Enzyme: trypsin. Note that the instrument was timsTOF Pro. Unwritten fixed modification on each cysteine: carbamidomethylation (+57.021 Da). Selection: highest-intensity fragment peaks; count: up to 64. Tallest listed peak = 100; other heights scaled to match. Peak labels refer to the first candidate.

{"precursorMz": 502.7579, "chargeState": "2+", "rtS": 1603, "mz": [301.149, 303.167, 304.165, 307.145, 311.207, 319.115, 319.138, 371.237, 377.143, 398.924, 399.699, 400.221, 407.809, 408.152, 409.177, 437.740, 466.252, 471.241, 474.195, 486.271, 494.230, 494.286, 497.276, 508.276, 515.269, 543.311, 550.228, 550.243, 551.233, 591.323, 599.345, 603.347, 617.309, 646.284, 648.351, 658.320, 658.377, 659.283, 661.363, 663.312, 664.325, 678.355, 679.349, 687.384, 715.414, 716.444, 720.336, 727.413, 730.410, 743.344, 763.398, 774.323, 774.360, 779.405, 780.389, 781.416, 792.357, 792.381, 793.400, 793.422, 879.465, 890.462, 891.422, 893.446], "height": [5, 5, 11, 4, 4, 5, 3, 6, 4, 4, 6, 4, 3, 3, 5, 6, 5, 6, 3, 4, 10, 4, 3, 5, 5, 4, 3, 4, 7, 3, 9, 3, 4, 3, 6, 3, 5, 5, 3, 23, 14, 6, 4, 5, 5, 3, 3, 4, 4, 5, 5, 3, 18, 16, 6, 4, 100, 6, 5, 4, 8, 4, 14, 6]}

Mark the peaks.
mz,ion
304.17,y2 +ER
550.23,y4 +MD
663.31,y5 +L
792.36,y6 +E
891.42,y7 +V
646.28,y5-NH3

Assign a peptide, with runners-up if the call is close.
#1 IVELMDER (0.99)

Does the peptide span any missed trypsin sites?
None.

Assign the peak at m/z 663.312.
The peak at m/z 663.312 comes from y5, that is, the last 5 residues (LMDER), charge 1+.

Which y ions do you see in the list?
y2, y4, y5, y6 and y7.

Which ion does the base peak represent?
Ion y6 is the peak at m/z 792.357: the last 6 residues (ELMDER), charge 1+.